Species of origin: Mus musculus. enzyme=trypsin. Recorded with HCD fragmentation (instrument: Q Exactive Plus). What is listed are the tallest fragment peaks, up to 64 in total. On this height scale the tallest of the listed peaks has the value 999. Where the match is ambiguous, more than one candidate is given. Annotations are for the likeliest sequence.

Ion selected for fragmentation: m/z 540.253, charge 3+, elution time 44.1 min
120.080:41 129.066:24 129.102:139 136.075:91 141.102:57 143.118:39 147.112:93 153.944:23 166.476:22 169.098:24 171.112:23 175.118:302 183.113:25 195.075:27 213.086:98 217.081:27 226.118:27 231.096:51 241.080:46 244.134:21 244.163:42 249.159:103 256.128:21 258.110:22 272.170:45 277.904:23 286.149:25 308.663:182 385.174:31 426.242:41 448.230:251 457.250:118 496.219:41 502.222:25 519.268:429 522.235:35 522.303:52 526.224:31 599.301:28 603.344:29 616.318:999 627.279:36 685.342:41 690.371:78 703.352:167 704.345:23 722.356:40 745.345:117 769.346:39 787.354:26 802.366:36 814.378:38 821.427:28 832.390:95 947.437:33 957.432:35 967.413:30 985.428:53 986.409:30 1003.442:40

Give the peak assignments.
175.118: y1+
448.230: y3+
519.268: y4+
616.318: y5+
308.663: y5++
703.352: y6+
832.390: y7+
947.437: y8+
745.345: y12++
787.354: b6+
1003.442: b8+
502.222: b8++
599.301: y5-NH3+
685.342: y6-H2O+
814.378: y7-H2O+
241.080: b2-H2O+
526.224: b4-H2O+
769.346: b6-H2O+
385.174: b6-H2O++
985.428: b8-H2O+
986.409: b8-NH3+
231.096: a2+
141.102: internal PA-CO
169.098: internal PA
217.081: internal ES
256.128: internal SPA
286.149: internal ER

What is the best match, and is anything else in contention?
EEERKDESPASWR (prob. 99%)

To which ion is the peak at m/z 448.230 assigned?
Ion: y3+. m/z: 448.230. Corresponds to the last 3 residues (SWR), charge 1+.

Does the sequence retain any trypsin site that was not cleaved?
2 (after R4 and K5).

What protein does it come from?
Protein phosphatase 1 regulatory subunit 12A (Ppp1r12a, Q9DBR7), residues 425 to 437.

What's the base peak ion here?
The signal at m/z 616.318 corresponds to y5+, namely the last 5 residues (PASWR), charge 1+.